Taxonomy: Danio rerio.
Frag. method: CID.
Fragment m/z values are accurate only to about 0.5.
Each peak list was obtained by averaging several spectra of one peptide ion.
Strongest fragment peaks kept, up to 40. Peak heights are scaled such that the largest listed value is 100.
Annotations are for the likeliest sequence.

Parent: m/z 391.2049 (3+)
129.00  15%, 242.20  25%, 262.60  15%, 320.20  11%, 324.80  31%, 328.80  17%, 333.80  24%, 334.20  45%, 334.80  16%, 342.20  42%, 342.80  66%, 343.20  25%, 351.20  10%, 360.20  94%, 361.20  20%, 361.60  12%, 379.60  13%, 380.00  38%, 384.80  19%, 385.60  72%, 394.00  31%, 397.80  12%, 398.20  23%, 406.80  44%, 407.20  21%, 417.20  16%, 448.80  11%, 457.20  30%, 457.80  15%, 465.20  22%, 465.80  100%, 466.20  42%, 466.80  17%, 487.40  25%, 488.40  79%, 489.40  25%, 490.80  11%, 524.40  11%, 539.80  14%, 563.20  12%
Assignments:
- 360.20: y_3 +GQR
- 488.40: y_4 +Q
- 324.80: y_5^2 +C[Carbamidomethyl]
- 417.20: y_7^2 +NA
- 465.80: y_8^2 +P
- 242.20: b_2 +KL
- 524.40: b_5 +PNA
- 262.60: b_5^2
- 342.80: b_6^2 +C[Carbamidomethyl]
- 406.80: b_7^2 +Q
- 342.20: y_3-H2O
- 385.60: precursor-H2O^3
- 361.20: y_3 M+1
- 489.40: y_4 M+1
Match: KLPNAC[Carbamidomethyl]QGQR
Certainty: almost certain, 99%
Elemental formula: C47H82N18O15S
Calculated mass: 1170.5928 Da
Share of listed intensity explained: 55%
Bonds covered: 5 of 9
Order taken from the database: K1-L2, N4-A5, G8-R10